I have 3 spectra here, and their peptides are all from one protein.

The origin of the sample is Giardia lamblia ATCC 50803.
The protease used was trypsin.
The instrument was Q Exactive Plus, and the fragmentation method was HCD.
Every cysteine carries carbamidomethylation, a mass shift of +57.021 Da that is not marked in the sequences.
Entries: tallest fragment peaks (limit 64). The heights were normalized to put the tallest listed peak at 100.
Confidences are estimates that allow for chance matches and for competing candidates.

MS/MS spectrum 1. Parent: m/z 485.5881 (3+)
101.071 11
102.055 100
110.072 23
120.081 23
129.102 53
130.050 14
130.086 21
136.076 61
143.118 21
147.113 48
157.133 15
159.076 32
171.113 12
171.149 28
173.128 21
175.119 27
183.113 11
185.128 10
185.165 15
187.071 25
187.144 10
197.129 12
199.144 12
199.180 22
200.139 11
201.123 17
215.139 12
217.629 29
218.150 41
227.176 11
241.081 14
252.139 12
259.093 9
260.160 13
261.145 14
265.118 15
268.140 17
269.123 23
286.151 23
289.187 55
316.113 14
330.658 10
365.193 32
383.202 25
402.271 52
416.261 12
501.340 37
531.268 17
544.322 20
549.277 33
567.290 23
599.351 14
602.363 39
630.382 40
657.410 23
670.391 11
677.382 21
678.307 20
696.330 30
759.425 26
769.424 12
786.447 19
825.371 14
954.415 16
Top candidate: ERPPSEEEVLAAK
Probability correct: 99%
Fragment annotation: 147.113 y1 +K, 218.150 y2 +A, 289.187 y3 +A, 402.271 y4 +L, 501.340 y5 +V, 630.382 y6 +E, 759.425 y7 +E, 286.151 b2 +ER, 383.202 b3 +P, 567.290 b5 +PS, 696.330 b6 +E, 825.371 b7 +E, 954.415 b8 +E, 129.102 y1-H2O, 130.086 y1-NH3, 200.139 y2-H2O, 201.123 y2-NH3, 268.140 b2-H2O, 269.123 b2-NH3, 365.193 b3-H2O, 549.277 b5-H2O, 102.055 a1, 157.133 int. LA-CO, 185.128 int. LA, 241.081 int. EE-H2O, 259.093 int. EE

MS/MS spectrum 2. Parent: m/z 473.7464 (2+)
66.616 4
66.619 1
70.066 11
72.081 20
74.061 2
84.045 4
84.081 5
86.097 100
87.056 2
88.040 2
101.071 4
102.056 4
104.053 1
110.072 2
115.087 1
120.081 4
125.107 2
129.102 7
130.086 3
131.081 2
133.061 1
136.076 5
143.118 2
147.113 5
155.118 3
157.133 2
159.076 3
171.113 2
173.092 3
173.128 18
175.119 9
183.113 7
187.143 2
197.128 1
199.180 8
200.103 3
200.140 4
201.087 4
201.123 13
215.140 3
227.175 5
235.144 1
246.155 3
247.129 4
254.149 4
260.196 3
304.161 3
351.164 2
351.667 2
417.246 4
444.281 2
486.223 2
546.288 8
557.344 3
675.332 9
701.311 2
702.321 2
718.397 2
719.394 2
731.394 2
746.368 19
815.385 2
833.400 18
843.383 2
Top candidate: LSAEEIER
Probability correct: 99%
Fragment annotation: 175.119 y1 +R, 304.161 y2 +E, 417.246 y3 +I, 546.288 y4 +E, 675.332 y5 +E, 746.368 y6 +A, 833.400 y7 +S, 201.123 b2 +LS, 815.385 y7-H2O, 183.113 b2-H2O, 254.149 b3-H2O, 173.128 a2, 131.081 int. SA-CO, 159.076 int. SA, 173.092 int. AE-CO, 201.087 int. AE, 84.045 Imm-E-H2O, 86.097 Imm-L/I, 102.056 Imm-E

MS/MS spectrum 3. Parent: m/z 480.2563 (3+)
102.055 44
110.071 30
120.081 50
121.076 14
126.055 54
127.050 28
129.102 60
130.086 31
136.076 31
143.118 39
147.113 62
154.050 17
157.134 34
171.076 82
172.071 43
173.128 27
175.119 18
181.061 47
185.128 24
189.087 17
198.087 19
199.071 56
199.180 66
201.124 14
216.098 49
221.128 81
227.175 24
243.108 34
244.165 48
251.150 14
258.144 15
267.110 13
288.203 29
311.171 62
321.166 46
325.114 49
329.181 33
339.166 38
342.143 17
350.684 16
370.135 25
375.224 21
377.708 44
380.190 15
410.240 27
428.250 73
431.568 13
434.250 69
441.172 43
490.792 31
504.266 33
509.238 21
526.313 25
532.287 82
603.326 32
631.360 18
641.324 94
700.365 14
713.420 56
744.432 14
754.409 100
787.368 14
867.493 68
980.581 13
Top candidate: ESGNALIIHEVEK
Probability correct: 99%
Fragment annotation: 147.113 y1 +K, 375.224 y3 +VE, 504.266 y4 +E, 641.324 y5 +H, 321.166 y5(2+), 754.409 y6 +I, 377.708 y6(2+), 867.493 y7 +I, 434.250 y7(2+), 980.581 y8 +L, 490.792 y8(2+), 526.313 y9(2+) +A, 129.102 y1-H2O, 130.086 y1-NH3, 258.144 y2-H2O, 603.326 y11-NH3(2+), 199.071 b2-H2O, 370.135 b4-H2O, 441.172 b5-H2O, 102.055 a1, 189.087 a2, 243.108 int. GNA, 380.190 int. IHE, 110.071 Imm-H

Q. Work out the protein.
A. Ankyrin repeat protein 1 (GL50803_0017053, A8BNS7, Giardia intestinalis).

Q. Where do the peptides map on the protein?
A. ERPPSEEEVLAAK (290-302), LSAEEIER (499-506), ESGNALIIHEVEK (1023-1035).

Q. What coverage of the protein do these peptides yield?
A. Together they cover 34 out of 1044 residues (3%).